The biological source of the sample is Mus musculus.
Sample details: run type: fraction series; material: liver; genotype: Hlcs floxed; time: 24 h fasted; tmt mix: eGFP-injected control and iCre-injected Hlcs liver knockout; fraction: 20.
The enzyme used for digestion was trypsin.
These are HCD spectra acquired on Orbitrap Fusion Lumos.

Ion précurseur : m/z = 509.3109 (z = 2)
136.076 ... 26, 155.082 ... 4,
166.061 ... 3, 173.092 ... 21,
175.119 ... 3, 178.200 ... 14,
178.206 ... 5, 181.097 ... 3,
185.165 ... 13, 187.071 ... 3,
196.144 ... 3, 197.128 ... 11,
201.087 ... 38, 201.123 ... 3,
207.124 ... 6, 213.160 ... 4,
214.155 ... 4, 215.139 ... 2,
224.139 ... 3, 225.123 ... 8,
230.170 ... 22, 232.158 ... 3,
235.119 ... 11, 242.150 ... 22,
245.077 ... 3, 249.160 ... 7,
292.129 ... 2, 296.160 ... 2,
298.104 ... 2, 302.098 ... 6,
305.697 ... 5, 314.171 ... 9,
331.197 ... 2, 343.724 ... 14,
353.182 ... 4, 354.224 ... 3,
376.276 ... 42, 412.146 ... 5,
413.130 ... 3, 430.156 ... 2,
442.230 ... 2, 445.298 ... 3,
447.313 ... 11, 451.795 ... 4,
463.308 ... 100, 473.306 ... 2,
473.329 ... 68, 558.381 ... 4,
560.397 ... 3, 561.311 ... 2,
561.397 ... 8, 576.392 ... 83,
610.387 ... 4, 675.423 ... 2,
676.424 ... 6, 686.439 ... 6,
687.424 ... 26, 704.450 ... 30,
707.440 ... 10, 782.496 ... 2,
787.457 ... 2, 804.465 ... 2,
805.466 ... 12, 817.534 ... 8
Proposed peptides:
  AEIQLSK(tmt) (confidence 0.98)
Modified residues: a TMT 6/10/11-plex tag on K7 | Molecular formula: C42[13C]4H81N10[15N]O14 | Monoisotopic mass: 1016.6069 Da | Error: +0.3 ppm | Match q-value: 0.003 | Protein match: Leukemia inhibitory factor receptor (Lifr, P42703) | Residues: 589-595 | Stretches of unproven order: A1-E2
Marked peaks: 376.276 (y1), 463.308 (y2), 576.392 (y3), 704.450 (y4), 817.534 (y5), 201.087 (b2), 314.171 (b3), 442.230 (b4), 445.298 (y2-H2O), 558.381 (y3-H2O), 686.439 (y4-H2O), 687.424 (y4-NH3), 343.724 (y4-H2O^2), 296.160 (b3-H2O), 173.092 (a2), 201.123 (internal LS), 214.155 (internal IQ-CO), 242.150 (internal IQ), 230.170 (whole tag)